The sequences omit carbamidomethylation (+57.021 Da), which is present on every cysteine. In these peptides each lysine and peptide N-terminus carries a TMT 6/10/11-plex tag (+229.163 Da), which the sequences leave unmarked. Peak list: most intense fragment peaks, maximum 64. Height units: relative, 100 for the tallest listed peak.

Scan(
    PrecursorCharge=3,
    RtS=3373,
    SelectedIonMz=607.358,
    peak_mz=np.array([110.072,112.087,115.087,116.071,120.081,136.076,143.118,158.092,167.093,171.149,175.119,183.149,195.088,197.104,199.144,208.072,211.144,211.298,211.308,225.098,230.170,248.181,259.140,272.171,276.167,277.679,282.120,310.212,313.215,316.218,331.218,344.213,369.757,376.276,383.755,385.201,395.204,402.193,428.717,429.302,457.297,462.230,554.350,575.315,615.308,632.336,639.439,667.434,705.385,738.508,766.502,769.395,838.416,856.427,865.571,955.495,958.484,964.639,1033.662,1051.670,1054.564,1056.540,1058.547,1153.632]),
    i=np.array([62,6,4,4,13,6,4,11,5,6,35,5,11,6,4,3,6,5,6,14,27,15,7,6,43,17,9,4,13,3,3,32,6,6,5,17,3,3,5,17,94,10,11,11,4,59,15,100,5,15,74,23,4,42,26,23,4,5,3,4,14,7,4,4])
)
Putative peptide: NLPLVVVSHGLGETR - 0.99
Mods: only the fixed ones | Share of listed intensity explained: 86% | Protein's organism: Synechococcus elongatus
Peak labels:
immonium H: 110.07
immonium R-NH3: 112.09
y1-NH3: 158.09
HG-CO internal: 167.09
VV-CO internal: 171.15
y1: 175.12
LP-CO internal: 183.15
HG internal: 195.09
SH-CO internal: 197.10
VV internal: 199.14
LP internal: 211.14
SH internal: 225.10
whole tag: 230.17
y2-NH3: 259.14
y2: 276.17
SHG internal: 282.12
PLV internal: 310.21
a1: 316.22
b1: 344.21
y7^2: 385.20
SHGL internal: 395.20
y8^2: 428.72
a2: 429.30
b2: 457.30
y4: 462.23
b3: 554.35
y5: 575.32
y6-NH3: 615.31
y6: 632.34
a4: 639.44
b4: 667.43
a5: 738.51
b5: 766.50
y7: 769.40
y8-H2O: 838.42
y8: 856.43
b6: 865.57
y9: 955.50
b7: 964.64
b8-H2O: 1033.66
b8: 1051.67
y10: 1054.56
y11: 1153.63

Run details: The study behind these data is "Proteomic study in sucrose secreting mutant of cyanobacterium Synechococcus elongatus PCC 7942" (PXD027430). The sample is from Synechococcus elongatus PCC 7942 = FACHB-805. Sample conditions: strain: PCC 7942. Proteolytic enzyme: trypsin. Data were collected on Q Exactive HF.